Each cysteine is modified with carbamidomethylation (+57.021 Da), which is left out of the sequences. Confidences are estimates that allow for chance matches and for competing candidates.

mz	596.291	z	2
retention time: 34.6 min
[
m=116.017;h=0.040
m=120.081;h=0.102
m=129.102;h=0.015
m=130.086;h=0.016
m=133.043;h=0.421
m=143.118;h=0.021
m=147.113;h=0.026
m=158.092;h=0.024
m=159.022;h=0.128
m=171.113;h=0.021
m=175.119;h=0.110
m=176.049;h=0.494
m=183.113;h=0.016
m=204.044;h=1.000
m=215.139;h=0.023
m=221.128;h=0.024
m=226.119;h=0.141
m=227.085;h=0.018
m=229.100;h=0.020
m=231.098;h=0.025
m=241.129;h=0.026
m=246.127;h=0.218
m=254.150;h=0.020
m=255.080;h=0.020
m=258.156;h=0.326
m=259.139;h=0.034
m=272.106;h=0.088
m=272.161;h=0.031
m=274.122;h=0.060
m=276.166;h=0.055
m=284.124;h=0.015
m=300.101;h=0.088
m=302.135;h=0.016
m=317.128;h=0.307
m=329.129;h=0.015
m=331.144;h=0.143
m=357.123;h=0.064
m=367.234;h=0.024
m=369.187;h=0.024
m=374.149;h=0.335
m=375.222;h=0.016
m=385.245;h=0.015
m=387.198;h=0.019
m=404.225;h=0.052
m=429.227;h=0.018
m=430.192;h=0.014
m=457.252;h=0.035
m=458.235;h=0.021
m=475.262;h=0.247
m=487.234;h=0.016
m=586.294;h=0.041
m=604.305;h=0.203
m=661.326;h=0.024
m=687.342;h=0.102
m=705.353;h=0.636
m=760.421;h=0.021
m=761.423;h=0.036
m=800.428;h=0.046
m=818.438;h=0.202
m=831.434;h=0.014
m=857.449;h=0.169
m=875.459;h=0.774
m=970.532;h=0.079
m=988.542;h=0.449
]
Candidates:
- (carb)-CLGLTEAQTR [confident]
Molecular formula: C47H82N16O18S
Theoretical neutral mass: 1190.5714 Da
Cleavages seen: 9 of 9
Protein's organism: Homo sapiens
Neutral mass: 1190.567 Da
Marked peaks:
[
m=116.017;h=0.040 = ?
m=120.081;h=0.102 = ?
m=129.102;h=0.015 = ?
m=130.086;h=0.016 = ?
m=133.043;h=0.421 = immonium C(cam)
m=143.118;h=0.021 = int. LG-CO
m=147.113;h=0.026 = ?
m=158.092;h=0.024 = y1-NH3+
m=159.022;h=0.128 = ?
m=171.113;h=0.021 = int. LG
m=175.119;h=0.110 = y1+
m=176.049;h=0.494 = a1+
m=183.113;h=0.016 = ?
m=204.044;h=1.000 = b1+
m=215.139;h=0.023 = int. LT
m=221.128;h=0.024 = ?
m=226.119;h=0.141 = ?
m=227.085;h=0.018 = ?
m=229.100;h=0.020 = ?
m=231.098;h=0.025 = int. TE
m=241.129;h=0.026 = ?
m=246.127;h=0.218 = ?
m=254.150;h=0.020 = int. GLT-H2O
m=255.080;h=0.020 = ?
m=258.156;h=0.326 = y2-H2O+
m=259.139;h=0.034 = y2-NH3+
m=272.106;h=0.088 = ?
m=272.161;h=0.031 = int. GLT
m=274.122;h=0.060 = ?
m=276.166;h=0.055 = y2+
m=284.124;h=0.015 = int. TEA-H2O
m=300.101;h=0.088 = ?
m=302.135;h=0.016 = int. TEA
m=317.128;h=0.307 = b2+
m=329.129;h=0.015 = ?
m=331.144;h=0.143 = ?
m=357.123;h=0.064 = ?
m=367.234;h=0.024 = ?
m=369.187;h=0.024 = ?
m=374.149;h=0.335 = b3+
m=375.222;h=0.016 = ?
m=385.245;h=0.015 = int. LGLT
m=387.198;h=0.019 = y3-NH3+
m=404.225;h=0.052 = y3+
m=429.227;h=0.018 = y8-H2O++
m=430.192;h=0.014 = int. TEAQ
m=457.252;h=0.035 = y4-H2O+
m=458.235;h=0.021 = y4-NH3+
m=475.262;h=0.247 = y4+
m=487.234;h=0.016 = b4+
m=586.294;h=0.041 = y5-H2O+
m=604.305;h=0.203 = y5+
m=661.326;h=0.024 = ?
m=687.342;h=0.102 = y6-H2O+
m=705.353;h=0.636 = y6+
m=760.421;h=0.021 = ?
m=761.423;h=0.036 = ?
m=800.428;h=0.046 = y7-H2O+
m=818.438;h=0.202 = y7+
m=831.434;h=0.014 = ?
m=857.449;h=0.169 = y8-H2O+
m=875.459;h=0.774 = y8+
m=970.532;h=0.079 = y9-H2O+
m=988.542;h=0.449 = y9+
]

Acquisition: The sample is from Homo sapiens. Conditions of this sample: clinical group: histologically normal; time: adult; material: liver; extract: basic reversed-phase peptide fractionation; method: basic reversed-phase fractionation, LTQ Orbitrap Velos; fraction: 19. The enzyme used for digestion was trypsin. Acquired with HCD fragmentation.